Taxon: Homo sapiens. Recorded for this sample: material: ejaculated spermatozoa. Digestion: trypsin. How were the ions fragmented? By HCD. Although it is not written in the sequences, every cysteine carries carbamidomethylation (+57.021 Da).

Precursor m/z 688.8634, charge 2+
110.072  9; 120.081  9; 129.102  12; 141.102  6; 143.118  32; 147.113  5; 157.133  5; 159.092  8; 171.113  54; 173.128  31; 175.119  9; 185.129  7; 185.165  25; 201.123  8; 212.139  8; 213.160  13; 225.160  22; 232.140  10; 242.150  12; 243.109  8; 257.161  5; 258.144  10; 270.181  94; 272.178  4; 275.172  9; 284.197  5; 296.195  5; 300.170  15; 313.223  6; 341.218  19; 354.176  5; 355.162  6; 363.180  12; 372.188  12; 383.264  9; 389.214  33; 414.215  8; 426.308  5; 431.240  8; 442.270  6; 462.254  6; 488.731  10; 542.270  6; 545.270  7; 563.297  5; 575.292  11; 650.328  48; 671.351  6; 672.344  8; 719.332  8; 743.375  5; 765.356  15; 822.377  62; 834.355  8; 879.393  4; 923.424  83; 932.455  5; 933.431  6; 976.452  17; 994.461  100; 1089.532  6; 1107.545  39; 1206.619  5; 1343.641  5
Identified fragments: 175.119 = y1 | 232.140 = y2 | 363.180 = y3 | 563.297 = y5 | 650.328 = y6 | 765.356 = y7 | 822.377 = y8 | 923.424 = y9 | 994.461 = y10 | 1107.545 = y11 | 1206.619 = y12 | 171.113 = b2 | 270.181 = b3 | 383.264 = b4 | 976.452 = y10-H2O | 488.731 = y10-H2O²⁺ | 1089.532 = y11-H2O | 545.270 = y11-H2O²⁺ | 143.118 = a2 | 157.133 = int. IA-CO | 173.128 = int. TV-CO | 185.129 = int. IA | 185.165 = int. IV-CO | 201.123 = int. TV | 213.160 = int. IV | 284.197 = int. VIA
Possible identities:
* GIVIATGDSTVMGR (very strong, 99%)
Calculated mass: 1375.7129 Da
Precursor error: -0.5 ppm
Explained intensity: 68%
Bonds covered: 11 of 13
Source protein: Sodium/potassium-transporting ATPase subunit alpha-4 (ATP1A4, Q13733)
Location: 264-277
Species: Homo sapiens
Neutral mass: 1375.712 Da
Order not fixed by the main ion series: G1-I2, T10-V11